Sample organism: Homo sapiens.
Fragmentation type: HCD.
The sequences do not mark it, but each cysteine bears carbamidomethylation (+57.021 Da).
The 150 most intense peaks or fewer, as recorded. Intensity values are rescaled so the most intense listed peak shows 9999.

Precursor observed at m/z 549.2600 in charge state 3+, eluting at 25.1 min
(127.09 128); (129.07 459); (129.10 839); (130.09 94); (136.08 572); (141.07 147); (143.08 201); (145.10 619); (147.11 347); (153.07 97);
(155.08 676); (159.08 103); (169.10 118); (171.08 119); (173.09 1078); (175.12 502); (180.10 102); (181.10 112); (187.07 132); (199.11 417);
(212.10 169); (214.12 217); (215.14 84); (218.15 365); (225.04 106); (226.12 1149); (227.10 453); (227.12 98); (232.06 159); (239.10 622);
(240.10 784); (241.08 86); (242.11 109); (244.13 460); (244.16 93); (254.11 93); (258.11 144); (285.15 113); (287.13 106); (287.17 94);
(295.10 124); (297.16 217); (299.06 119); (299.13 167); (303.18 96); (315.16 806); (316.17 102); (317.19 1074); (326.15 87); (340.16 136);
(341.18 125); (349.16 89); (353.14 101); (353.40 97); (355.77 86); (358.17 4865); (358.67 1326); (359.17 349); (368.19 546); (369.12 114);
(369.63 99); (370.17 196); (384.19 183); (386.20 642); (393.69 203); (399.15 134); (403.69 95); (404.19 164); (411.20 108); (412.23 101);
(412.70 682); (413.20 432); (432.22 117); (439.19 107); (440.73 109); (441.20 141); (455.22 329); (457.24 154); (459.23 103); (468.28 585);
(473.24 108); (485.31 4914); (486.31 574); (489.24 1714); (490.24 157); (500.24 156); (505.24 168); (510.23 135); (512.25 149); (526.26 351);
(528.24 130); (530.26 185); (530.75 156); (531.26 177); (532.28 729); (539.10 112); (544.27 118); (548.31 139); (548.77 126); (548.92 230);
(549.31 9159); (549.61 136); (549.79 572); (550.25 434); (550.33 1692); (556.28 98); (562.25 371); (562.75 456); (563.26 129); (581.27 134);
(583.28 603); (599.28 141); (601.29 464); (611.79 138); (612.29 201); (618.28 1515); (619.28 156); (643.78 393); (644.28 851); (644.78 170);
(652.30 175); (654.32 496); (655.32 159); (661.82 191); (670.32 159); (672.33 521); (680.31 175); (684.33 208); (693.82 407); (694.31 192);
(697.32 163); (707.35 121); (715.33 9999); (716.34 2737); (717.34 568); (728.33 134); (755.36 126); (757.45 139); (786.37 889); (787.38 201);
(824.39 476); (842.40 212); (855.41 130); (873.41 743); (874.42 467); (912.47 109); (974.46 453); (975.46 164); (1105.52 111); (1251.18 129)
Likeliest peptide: ATAAAASGATSAPEGDAAR - 90%
Chemical formula: C65H108N22O28
Theoretical neutral mass: 1644.7703 Da
Precursor error: -7.4 ppm
Share of listed intensity explained: 53%
Backbone bonds with an ion: 16 of 18
Protein: CaM kinase-like vesicle-associated protein (CAMKV, Q8NCB2)
Residues: 354-372
Neutral mass: 1644.758 Da
Interpreted peaks:
int. GA: 129.07
int. AS-H2O: 141.07
int. AA: 143.08
a2: 145.10
b2-H2O: 155.08
int. AS: 159.08
int. AP: 169.10
b2: 173.09
y1: 175.12
int. EG: 187.07
int. PE-CO: 199.11
int. AAA: 214.12
b3-H2O: 226.12
int. PE: 227.10
b3-H2O M+1: 227.12
b3: 244.13
int. DAA: 258.11
int. AAAA: 285.15
int. AASG: 287.13
a4: 287.17
b4-H2O: 297.16
b4: 315.16
b4 M+1: 316.17
y3: 317.19
y7-H2O++: 349.16
y7++: 358.17
y7++ M+1: 358.67
y7++ M+2: 359.17
b5-H2O: 368.19
b5: 386.20
y8++: 393.69
int. PEGD: 399.15
y4: 432.22
b6: 457.24
y5: 489.24
y5 M+1: 490.24
b7-H2O: 526.26
b7: 544.27
b8-H2O: 583.28
b8: 601.29
y6: 618.28
y6 M+1: 619.28
b9-H2O: 654.32
b9-H2O M+1: 655.32
b9: 672.33
y7: 715.33
y7 M+1: 716.34
y7 M+2: 717.34
b10-H2O: 755.36
y8: 786.37
y8 M+1: 787.38
b11-H2O: 842.40
y9: 873.41
y9 M+1: 874.42
y10: 974.46
y10 M+1: 975.46